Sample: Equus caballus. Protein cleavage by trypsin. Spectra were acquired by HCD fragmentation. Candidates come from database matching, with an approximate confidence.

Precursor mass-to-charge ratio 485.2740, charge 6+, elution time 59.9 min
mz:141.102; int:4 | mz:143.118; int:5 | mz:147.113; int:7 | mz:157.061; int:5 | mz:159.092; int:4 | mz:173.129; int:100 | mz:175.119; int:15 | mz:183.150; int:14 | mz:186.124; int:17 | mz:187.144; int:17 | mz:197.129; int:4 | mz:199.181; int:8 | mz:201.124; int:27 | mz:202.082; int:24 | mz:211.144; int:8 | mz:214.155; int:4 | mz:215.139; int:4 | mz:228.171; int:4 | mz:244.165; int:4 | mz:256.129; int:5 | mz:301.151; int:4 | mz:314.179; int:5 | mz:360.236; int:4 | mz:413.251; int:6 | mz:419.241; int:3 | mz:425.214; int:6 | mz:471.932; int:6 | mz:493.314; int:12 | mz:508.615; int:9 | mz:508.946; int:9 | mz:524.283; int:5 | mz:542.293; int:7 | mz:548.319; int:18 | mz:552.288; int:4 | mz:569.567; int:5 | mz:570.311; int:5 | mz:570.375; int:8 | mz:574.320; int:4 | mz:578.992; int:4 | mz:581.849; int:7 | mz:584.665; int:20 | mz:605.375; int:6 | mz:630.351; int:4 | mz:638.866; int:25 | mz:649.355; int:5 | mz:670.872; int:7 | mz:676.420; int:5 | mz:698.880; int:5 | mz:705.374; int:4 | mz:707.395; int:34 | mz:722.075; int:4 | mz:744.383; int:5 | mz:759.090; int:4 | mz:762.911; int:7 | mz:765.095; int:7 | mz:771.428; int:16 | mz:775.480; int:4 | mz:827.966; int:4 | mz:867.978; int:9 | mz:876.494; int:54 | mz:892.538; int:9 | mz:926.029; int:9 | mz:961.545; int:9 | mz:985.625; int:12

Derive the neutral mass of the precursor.
Multiplying (m/z − 1.00728) by 6 gives a neutral mass of 2905.600 Da.

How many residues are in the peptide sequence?
Its length is 27 residues.

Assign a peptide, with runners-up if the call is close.
SLLSNVEGGKAVPIQHNNRPPQPLKGR, probability 0.99

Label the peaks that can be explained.
* 173.129 = a2
* 876.494 = y15^2+
* 707.395 = y12^2+
* 201.124 = b2
* 638.866 = y11^2+
* 202.082 = SN internal
* 584.665 = y15^3+
* 186.124 = GK internal
* 771.428 = y13^2+
* 175.119 = y1
* 183.150 = PI-CO internal
* 892.538 = y8
* 867.978 = y15-NH3^2+
* 961.545 = y17^2+
* 926.029 = y16^2+
* 570.375 = y5
* 211.144 = PI internal
* 581.849 = y10^2+
* 762.911 = y13-NH3^2+
* 765.095 = y21^3+
* 471.932 = y12^3+
* 698.880 = y12-NH3^2+
* 197.129 = VP internal
* 722.075 = y20^3+
* 827.966 = y14^2+
* 360.236 = y3
* 630.351 = y11-NH3^2+
* 301.151 = SNV internal
Probable co-eluting peptide: VKQLPLVKPYLR [z=3] - b2 228.171, y4 548.319, y5 676.420, y6 775.480, y8 985.625